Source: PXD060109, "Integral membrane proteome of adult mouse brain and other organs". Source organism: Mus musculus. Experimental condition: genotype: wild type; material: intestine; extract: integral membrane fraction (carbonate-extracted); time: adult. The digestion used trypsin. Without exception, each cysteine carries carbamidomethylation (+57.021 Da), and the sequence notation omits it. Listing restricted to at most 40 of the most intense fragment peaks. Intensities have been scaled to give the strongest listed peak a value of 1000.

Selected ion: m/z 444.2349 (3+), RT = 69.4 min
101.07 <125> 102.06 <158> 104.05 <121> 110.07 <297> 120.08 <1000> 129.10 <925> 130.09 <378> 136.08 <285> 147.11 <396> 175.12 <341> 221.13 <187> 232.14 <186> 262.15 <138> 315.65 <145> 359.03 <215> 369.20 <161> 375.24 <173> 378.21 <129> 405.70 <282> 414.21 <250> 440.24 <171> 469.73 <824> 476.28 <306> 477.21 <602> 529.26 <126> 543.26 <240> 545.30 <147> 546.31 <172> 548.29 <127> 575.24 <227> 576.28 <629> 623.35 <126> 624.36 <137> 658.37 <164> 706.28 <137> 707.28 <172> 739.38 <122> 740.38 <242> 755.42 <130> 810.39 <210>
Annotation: 101.07 immonium Q | 102.06 immonium E | 110.07 immonium H | 120.08 immonium F | 129.10 y1-H2O | 130.09 y1-NH3 | 136.08 immonium Y | 147.11 y1 | 375.24 y3-H2O | 378.21 y6++ | 405.70 b6++ | 469.73 b7++ | 477.21 b3 | 543.26 b8++ | 576.28 b4 | 658.37 y5 | 755.42 y6 | 810.39 b6
Possible sequences:
* [Formyl]-RYEVPHQFVK [85%]
Molecular formula: C62H91N17O16
Precursor error: -0.1 ppm
Matched intensity: 64%
Backbone bonds with an ion: 7 of 9
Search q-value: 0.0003
Taxon: Mus musculus
Measured neutral mass: 1329.683 Da